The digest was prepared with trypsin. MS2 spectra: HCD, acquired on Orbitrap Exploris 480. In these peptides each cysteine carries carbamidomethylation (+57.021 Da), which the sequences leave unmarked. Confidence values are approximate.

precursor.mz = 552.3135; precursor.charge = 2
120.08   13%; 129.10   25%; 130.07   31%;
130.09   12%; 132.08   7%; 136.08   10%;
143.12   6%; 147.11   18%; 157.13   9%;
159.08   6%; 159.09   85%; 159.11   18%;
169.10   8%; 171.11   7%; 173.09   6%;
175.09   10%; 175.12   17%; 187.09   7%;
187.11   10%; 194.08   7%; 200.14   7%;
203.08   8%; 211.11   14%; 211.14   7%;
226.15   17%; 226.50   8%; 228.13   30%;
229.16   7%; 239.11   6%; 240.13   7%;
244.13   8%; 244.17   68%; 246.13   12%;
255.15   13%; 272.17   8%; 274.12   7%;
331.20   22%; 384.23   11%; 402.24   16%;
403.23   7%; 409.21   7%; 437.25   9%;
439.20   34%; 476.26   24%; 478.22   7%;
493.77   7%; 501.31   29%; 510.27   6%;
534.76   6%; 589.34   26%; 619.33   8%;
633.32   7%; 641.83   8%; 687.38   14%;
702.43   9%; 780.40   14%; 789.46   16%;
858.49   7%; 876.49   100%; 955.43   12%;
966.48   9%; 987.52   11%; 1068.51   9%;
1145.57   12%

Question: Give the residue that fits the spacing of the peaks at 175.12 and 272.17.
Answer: The gap amounts to 97.05; the matching residue is proline (P) at residue mass 97.05.

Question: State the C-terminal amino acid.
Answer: Arginine, i.e. R.

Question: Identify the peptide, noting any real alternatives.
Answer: VQSSILGFPR
Estimated confidence: secure, 99%

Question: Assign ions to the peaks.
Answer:
m/z 120.08: imm F
m/z 175.12: y1+
m/z 200.14: a2+
m/z 211.11: b2-NH3+
m/z 228.13: b2+
m/z 255.15: y2-NH3+
m/z 272.17: y2+
m/z 476.26: y4+
m/z 493.77: y9-H2O++
m/z 589.34: y5+
m/z 702.43: y6+
m/z 789.46: y7+
m/z 858.49: y8-H2O+
m/z 876.49: y8+
m/z 987.52: y9-NH3+

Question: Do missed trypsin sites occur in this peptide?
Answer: No missed cleavages.

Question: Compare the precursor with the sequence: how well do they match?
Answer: Compared with the calculated m/z (552.3140), the error amounts to -0.9 ppm.

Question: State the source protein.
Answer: 5-methyltetrahydropteroyltriglutamate--homocysteine S-methyltransferase (MET6, A0ABP0AKT7, Sporothrix eucalyptigena), residues 2 to 11; number of other genes with the same peptide: 1.